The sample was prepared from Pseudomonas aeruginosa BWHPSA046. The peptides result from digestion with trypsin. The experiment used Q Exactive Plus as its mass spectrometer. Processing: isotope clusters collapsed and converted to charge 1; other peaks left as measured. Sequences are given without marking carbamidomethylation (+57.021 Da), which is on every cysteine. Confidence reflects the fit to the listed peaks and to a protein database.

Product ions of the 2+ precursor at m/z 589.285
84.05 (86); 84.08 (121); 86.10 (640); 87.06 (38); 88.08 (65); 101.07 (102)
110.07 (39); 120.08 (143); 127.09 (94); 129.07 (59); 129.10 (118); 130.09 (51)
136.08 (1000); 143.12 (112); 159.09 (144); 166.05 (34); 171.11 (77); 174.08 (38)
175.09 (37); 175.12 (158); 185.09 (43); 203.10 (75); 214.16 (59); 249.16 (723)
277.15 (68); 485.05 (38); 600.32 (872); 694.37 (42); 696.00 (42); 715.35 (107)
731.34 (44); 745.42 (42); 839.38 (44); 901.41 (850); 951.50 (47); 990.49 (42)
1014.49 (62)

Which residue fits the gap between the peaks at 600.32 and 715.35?
The separation is 115.03, consistent with aspartate (D) at residue mass 115.03.

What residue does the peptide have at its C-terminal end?
R, arginine.

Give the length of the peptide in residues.
10 residues.

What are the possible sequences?
- YLGEDPAAWR [near certain]

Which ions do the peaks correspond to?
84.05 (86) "imm. E-H2O"; 84.08 (121) "n/a"; 86.10 (640) "imm. L/I"; 87.06 (38) "n/a"; 88.08 (65) "n/a"; 101.07 (102) "n/a"
110.07 (39) "n/a"; 120.08 (143) "n/a"; 127.09 (94) "n/a"; 129.07 (59) "n/a"; 129.10 (118) "n/a"; 130.09 (51) "n/a"
136.08 (1000) "imm. Y"; 143.12 (112) "int LG-CO"; 159.09 (144) "imm. W"; 166.05 (34) "n/a"; 171.11 (77) "int LG"; 174.08 (38) "n/a"
175.09 (37) "n/a"; 175.12 (158) "y1"; 185.09 (43) "n/a"; 203.10 (75) "n/a"; 214.16 (59) "n/a"; 249.16 (723) "a2"
277.15 (68) "b2"; 485.05 (38) "n/a"; 600.32 (872) "y5"; 694.37 (42) "n/a"; 696.00 (42) "n/a"; 715.35 (107) "y6"
731.34 (44) "n/a"; 745.42 (42) "n/a"; 839.38 (44) "n/a"; 901.41 (850) "y8"; 951.50 (47) "n/a"; 990.49 (42) "n/a"
1014.49 (62) "y9"

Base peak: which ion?
m/z 136.08 represents imm. Y, namely the immonium ion of tyrosine.

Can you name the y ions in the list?
y1, y5, y6, y8 and y9.

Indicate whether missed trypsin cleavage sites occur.
No missed sites.